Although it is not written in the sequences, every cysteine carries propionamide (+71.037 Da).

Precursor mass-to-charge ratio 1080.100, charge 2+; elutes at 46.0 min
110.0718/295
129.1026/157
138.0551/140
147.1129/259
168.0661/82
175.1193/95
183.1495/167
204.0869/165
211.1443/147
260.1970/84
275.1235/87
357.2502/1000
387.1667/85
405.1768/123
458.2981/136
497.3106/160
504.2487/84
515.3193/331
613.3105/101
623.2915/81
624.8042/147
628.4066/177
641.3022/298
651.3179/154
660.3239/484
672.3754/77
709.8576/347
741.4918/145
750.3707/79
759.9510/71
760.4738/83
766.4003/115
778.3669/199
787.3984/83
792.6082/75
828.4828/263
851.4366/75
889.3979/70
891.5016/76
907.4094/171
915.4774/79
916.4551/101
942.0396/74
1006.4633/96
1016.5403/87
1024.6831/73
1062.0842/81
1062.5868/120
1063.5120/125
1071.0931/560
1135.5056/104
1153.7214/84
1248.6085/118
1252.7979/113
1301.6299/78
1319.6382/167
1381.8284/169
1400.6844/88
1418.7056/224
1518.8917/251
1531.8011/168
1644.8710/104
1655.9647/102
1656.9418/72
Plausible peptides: {"EFGAVHHEVELAVLIGTPLK": "99%"}
Mods: none
Chemical formula: C100H159N25O28
Calculated mass: 2158.1786 Da
Matched intensity: 85%
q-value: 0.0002
Annotation: 110.0718 -> imm H, 129.1026 -> y1-18, 147.1129 -> y1, 183.1495 -> int(PL-28), 211.1443 -> int(PL), 260.1970 -> y2, 275.1235 -> int(HH), 357.2502 -> y3, 387.1667 -> b4-18, 405.1768 -> b4, 458.2981 -> y4, 497.3106 -> y5-18, 504.2487 -> b5, 515.3193 -> y5, 613.3105 -> a6, 623.2915 -> b6-18, 624.8042 -> b11^2, 628.4066 -> y6, 641.3022 -> b6, 651.3179 -> b12-18^2, 660.3239 -> b12^2, 709.8576 -> b13^2, 741.4918 -> y7, 750.3707 -> a7, 759.9510 -> y14^2, 766.4003 -> b14^2, 778.3669 -> b7, 828.4828 -> y15^2, 851.4366 -> b16^2, 889.3979 -> b8-18, 907.4094 -> b8, 942.0396 -> y18^2, 1006.4633 -> b9, 1024.6831 -> y10, 1071.0931 -> parent-18^2, 1135.5056 -> b10, 1153.7214 -> y11, 1248.6085 -> b11, 1252.7979 -> y12, 1301.6299 -> b12-18, 1319.6382 -> b12, 1381.8284 -> y13, 1400.6844 -> b13-18, 1418.7056 -> b13, 1518.8917 -> y14, 1531.8011 -> b14, 1644.8710 -> b15, 1655.9647 -> y15

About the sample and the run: Proteins were subjected to digestion with trypsin. Recorded on Q Exactive.